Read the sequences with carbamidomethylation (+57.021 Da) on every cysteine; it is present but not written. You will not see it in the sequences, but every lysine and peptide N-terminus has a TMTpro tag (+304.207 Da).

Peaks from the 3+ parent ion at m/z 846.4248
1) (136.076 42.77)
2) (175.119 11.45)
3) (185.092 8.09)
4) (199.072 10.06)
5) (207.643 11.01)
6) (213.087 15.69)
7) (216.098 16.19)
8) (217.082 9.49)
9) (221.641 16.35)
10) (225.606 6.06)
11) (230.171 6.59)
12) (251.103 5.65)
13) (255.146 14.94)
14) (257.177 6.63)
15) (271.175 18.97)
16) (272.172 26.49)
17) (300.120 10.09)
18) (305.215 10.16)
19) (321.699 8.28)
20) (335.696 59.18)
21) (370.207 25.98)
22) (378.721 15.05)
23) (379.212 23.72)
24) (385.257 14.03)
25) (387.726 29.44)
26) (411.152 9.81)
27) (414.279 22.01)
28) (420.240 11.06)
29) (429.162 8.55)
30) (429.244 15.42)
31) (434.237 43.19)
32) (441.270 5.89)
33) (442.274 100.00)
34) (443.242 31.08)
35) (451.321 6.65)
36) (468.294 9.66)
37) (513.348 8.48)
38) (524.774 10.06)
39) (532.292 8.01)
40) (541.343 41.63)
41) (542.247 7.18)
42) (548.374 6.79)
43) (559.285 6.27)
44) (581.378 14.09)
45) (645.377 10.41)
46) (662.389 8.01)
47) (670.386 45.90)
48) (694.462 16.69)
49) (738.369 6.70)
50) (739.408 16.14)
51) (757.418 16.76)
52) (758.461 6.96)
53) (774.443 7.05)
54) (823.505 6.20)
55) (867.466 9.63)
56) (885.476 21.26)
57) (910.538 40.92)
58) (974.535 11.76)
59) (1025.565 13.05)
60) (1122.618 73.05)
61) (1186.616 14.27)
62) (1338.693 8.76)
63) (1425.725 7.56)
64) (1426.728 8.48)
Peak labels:
442.274 b1
1122.618 y10-CH4SO
335.696 b3^2
670.386 b3
434.237 b5-H2O^2
136.076 imm(Y)
541.343 b2
910.538 y8-CH4SO
443.242 b5^2
272.172 y2
370.207 b4-H2O^2
379.212 b4^2
414.279 a1
885.476 b5
271.175 b2^2
757.418 b4
694.462 y6-CH4SO
221.641 b1^2
216.098 internal SQ
739.408 b4-H2O
213.087 internal PD
255.146 y2-NH3
1186.616 y10
581.378 y5-CH4SO
385.257 y3
1025.565 y9-CH4SO
974.535 y8
175.119 y1
645.377 y5
305.215 tag ion
300.120 internal PDS
199.072 internal ES-H2O
524.774 b6^2
468.294 y4-CH4SO
867.466 b5-H2O
217.082 internal ES
1338.693 y12-CH4SO
429.162 internal SEPD
513.348 a2
1426.728 y13-CH4SO iso1
185.092 internal PD-CO
532.292 y4
1425.725 y13-CH4SO
542.247 internal PDSEL
758.461 y6
559.285 b7-H2O^2
823.505 y7-CH4SO
251.103 internal YS
Putative peptide: HVESQYSSEPDSELLM(+15.99)LPR - 99%
PTMs: oxidation on M16 | Chemical formula: C103[13C]7H174N26[15N]2O38S | Mass error: +3.4 ppm | Matched intensity: 86% | Bonds covered: 14 of 18 | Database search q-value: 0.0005 | From protein: Regulating synaptic membrane exocytosis protein 1 (Rims1, Q9JIR4) | Protein positions: 1021-1039

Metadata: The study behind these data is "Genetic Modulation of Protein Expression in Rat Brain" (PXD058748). Source organism: Rattus norvegicus. Sample details: material: whole brain. Proteolysis was carried out with trypsin. For these measurements the instrument was Orbitrap Fusion and fragmentation was done by HCD.